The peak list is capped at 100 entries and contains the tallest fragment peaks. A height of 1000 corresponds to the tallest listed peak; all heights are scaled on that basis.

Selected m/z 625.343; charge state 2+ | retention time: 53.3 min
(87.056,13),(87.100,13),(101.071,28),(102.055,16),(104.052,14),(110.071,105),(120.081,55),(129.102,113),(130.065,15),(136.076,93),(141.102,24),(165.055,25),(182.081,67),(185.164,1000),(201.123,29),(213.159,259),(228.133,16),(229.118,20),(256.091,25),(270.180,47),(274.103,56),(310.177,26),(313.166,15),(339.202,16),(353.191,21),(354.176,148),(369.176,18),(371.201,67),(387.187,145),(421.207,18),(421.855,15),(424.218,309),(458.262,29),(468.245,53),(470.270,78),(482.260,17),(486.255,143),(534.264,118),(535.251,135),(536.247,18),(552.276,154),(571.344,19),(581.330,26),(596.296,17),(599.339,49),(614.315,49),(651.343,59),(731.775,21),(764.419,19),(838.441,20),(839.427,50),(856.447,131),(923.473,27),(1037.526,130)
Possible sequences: {"VIGSELVQK(+114.04)Y": "99%"}
Modified residues: a diglycine remnant of ubiquitin on K9
Molecular formula: C56H92N14O18
Explained intensity: 75%
Bonds covered: 7 of 9
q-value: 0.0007
Protein: 26S proteasome regulatory subunit 7 (Psmc2, P46471)
Position in protein: 240-249
Species: Mus musculus
Peak assignments: imm Q (101.071), imm E (102.055), imm Y (136.076), y1 (182.081), a2 (185.164), b2 (213.159), VQ internal (228.133), GSE-H2O internal (256.091), b3 (270.180), GSE internal (274.103), b4-H2O (339.202), QK(+114.04) internal (371.201), IGSE internal (387.187), y2 (424.218), a5 (458.262), b5-H2O (468.245), VQK(+114.04) internal (470.270), b5 (486.255), y3-H2O (534.264), y3-NH3 (535.251), y3 (552.276), a6 (571.344), b6-H2O (581.330), b6 (599.339), y4 (651.343), y8 (1037.526)

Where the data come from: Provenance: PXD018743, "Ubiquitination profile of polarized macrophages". Species sampled: Mus musculus. Conditions of this sample: material: macrophages; treatment: interleukin-4; extract: K-ε-GG ubiquitin remnant peptide enrichment. Proteolysis: trypsin. Instrument: Q Exactive (fragmentation by HCD).